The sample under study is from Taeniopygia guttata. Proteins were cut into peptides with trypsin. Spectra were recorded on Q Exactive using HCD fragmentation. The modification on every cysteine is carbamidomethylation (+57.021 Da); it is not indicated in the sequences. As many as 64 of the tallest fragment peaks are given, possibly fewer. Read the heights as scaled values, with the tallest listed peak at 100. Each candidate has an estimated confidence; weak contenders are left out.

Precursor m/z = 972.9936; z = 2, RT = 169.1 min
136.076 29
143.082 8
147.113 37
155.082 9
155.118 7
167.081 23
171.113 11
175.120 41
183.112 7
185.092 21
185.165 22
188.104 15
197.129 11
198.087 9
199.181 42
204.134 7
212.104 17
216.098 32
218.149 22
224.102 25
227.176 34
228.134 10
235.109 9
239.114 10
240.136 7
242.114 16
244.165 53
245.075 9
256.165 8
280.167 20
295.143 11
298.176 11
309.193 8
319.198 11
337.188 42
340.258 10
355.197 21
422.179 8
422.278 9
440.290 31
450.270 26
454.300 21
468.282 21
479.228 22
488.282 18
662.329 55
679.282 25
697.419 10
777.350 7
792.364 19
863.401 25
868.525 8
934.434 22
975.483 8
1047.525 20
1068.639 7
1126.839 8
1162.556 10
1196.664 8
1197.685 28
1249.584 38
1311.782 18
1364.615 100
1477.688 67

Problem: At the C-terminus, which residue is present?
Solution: Arginine, R.

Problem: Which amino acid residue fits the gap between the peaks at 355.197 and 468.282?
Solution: The distance between the peaks is 113.085, which fits the residue mass of leucine or isoleucine (L/I), 113.084.

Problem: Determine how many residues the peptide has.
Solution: Residue count: 19.

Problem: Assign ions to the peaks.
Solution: 175.12: y(1)+ +R; 422.18: y(3)+ +CS; 679.28: y(6)+ +GAE; 792.36: y(7)+ +L; 863.40: y(8)+ +A; 934.43: y(9)+ +A; 1047.53: y(10)+ +L; 1162.56: y(11)+ +D; 1249.58: y(12)+ +S; 1364.62: y(13)+ +N(deam); 1477.69: y(14)+ +L; 171.11: b(2)+ +IG; 355.20: b(4)+ +PS; 468.28: b(5)+ +I; 337.19: b(4)-H2O+; 450.27: b(5)-H2O+; 224.10: int. GPS-H2O; 242.11: int. GPS; 256.17: int. LAA; 280.17: int. PSI-H2O; 298.18: int. PSI

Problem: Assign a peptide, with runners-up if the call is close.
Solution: IGPSILN(deam)SDLAALGAECSR (99%)